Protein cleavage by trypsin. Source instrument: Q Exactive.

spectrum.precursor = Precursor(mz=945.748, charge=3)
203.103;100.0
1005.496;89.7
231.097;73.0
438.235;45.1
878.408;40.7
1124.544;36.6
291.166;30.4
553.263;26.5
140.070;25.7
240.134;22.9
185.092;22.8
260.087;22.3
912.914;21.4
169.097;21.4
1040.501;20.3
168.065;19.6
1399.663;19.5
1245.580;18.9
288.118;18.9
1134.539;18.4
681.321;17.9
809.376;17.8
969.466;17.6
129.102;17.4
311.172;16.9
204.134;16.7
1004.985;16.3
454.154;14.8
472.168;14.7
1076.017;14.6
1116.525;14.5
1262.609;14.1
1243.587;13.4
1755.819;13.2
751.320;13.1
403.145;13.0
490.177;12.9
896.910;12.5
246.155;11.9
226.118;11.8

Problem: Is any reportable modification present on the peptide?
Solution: Yes. Modification list: phosphorylation on S11.

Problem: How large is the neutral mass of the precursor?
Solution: Computed: 2834.222 Da. Method: (m/z − 1.00728) × 3.

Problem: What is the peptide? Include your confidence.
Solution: TEGDSPAAALS[Phospho]PQMHQEPVQQDFSGK (prob. 0.99)

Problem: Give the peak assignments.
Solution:
204.13: y2+
291.17: y3+
438.24: y4+
553.26: y5+
681.32: y6+
809.38: y7+
1005.50: y9+
1134.54: y10+
1262.61: y11+
1399.66: y12+
1755.82: y15+
878.41: y15++
231.10: b2+
288.12: b3+
403.15: b4+
490.18: b5+
129.10: y1-H2O+
1116.53: y10-H2O+
1245.58: y11-NH3+
912.91: y16-H3PO4++
969.47: y17-H3PO4++
1004.99: y18-H3PO4++
1040.50: y19-H3PO4++
1076.02: y20-H3PO4++
1124.54: y21-H3PO4++
472.17: b5-H2O+
203.10: a2+
169.10: int(PA)
185.09: int(SP)
226.12: int(PQ)
240.13: int(PAA)
260.09: int(GDS)
311.17: int(PAAA)
751.32: int(PQMHQE)

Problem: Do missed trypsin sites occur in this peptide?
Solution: Zero missed sites.